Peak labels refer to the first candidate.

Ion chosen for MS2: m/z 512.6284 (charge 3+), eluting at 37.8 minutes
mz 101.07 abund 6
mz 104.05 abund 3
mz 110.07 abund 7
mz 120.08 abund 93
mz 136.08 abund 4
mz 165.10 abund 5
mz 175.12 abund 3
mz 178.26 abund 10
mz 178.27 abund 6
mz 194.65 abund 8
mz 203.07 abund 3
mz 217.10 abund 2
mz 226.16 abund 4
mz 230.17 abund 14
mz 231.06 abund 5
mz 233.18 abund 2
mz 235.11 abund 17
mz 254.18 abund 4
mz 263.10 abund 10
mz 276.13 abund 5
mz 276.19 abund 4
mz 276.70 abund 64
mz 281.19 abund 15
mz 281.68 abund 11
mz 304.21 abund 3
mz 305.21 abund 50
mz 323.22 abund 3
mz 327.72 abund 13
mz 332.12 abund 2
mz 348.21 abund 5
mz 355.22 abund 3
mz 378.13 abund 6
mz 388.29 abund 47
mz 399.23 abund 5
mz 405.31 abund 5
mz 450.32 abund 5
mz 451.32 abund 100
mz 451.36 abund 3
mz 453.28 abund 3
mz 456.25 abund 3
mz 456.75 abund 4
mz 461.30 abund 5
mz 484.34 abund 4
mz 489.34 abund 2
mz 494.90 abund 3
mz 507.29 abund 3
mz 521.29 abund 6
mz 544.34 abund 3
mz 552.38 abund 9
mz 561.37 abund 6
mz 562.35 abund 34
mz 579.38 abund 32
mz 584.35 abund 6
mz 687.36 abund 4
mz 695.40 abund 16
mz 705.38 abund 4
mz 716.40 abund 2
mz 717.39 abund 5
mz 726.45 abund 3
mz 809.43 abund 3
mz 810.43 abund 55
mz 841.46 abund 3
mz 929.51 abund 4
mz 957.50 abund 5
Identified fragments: {"451.32": "y(1)", "226.16": "y(1)²⁺", "579.38": "y(2)", "726.45": "y(3)", "695.40": "b(3)", "348.21": "b(3)²⁺", "810.43": "b(4)", "957.50": "b(5)", "561.37": "y(2)-H2O", "562.35": "y(2)-NH3", "281.68": "y(2)-NH3²⁺", "355.22": "y(3)-NH3²⁺", "405.31": "a(1)", "552.38": "a(2)", "929.51": "a(5)", "203.07": "DD-CO internal", "231.06": "DD internal", "235.11": "FD-CO internal", "263.10": "FD internal", "276.13": "FQ internal", "378.13": "FDD internal", "101.07": "Imm-Q", "120.08": "Imm-F", "305.21": "whole tag"}
Ranking: {"K(+304.21)FDDFQK(+304.21)": 0.35, "(+304.21)-KFDDFQK(+304.21)": 0.05}

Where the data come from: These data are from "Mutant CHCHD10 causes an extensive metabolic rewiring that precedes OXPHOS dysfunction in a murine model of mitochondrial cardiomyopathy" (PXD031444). Source organism: Mus musculus. Experimental condition: material: heart. Enzymatic digestion was performed using trypsin. Tandem mass spectra were obtained on Orbitrap Fusion Lumos by means of HCD fragmentation.